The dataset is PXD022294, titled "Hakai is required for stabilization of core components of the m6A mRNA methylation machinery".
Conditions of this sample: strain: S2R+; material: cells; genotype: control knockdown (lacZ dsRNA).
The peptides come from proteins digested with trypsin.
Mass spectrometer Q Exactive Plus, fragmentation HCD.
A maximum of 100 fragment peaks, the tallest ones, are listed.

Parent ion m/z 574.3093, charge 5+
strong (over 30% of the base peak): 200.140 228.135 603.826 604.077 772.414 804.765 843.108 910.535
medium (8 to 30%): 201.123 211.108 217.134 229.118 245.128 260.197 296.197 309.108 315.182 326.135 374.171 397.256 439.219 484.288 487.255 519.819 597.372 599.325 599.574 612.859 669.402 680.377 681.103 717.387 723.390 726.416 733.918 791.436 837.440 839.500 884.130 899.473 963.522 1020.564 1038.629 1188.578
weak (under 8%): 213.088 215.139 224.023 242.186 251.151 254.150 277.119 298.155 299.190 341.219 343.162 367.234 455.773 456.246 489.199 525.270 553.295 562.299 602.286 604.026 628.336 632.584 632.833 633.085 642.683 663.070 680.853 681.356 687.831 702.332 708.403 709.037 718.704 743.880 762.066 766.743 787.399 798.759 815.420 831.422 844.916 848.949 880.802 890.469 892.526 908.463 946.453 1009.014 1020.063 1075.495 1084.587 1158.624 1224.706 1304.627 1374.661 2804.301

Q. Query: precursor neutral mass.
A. Multiplying (m/z − 1.00728) by 5 gives a neutral mass of 2866.510 Da.

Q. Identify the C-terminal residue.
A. K (lysine).

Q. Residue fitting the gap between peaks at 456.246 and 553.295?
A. The residue matching the gap of 97.049 is proline (P), residue mass 97.053.

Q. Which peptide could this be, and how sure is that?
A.
  INLDPFEIKTDDEIWKALELSHLK 99%

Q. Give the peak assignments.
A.
a_2 200.140
int. LS 201.123
b_2-NH3 211.108
int. DP 213.088
int. PF-CO 217.134
b_2 228.135
int. LD 229.118
y_2-H2O 242.186
int. PF 245.128
int. HL 251.151
y_2 260.197
int. FE 277.119
y_5^2+ 299.190
int. WK 315.182
b_3 341.219
int. NLD 343.162
int. PFE 374.171
y_3 397.256
b_4-NH3 439.219
y_8^2+ 455.773
b_4 456.246
y_4 484.288
int. PFEI 487.255
int. DPFE 489.199
y_9^2+ 519.819
b_5 553.295
y_5 597.372
y_10^2+ 612.859
y_16^3+ 642.683
y_11^2+ 669.402
y_17^3+ 680.377
y_6-H2O 708.403
y_18^3+ 723.390
y_6 726.416
y_12^2+ 733.918
y_19^3+ 772.414
y_13^2+ 791.436
y_20^3+ 804.765
y_7 839.500
y_21^3+ 843.108
y_14^2+ 848.949
y_22^3+ 880.802
y_15-H2O^2+ 890.469
y_8-H2O 892.526
y_15^2+ 899.473
y_8 910.535
y_16^2+ 963.522
y_17^2+ 1020.063
y_17^2+ 13C 1020.564
y_9 1038.629
y_18^2+ 1084.587
y_10 1224.706

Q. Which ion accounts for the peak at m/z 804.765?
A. m/z: 804.765 | Ion: y_20^3+ | Description: the last 20 residues (PFEIKTDDEIWKALELSHLK), charge 3+

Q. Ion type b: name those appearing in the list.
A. b2, b3, b4 and b5.

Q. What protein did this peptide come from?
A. ABC-type glutathione-S-conjugate transporter (MRP, Q7KTC0), residues 1403 to 1426.

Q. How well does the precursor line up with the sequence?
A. Taking 574.3096 as the calculated m/z, the error equals -0.5 ppm.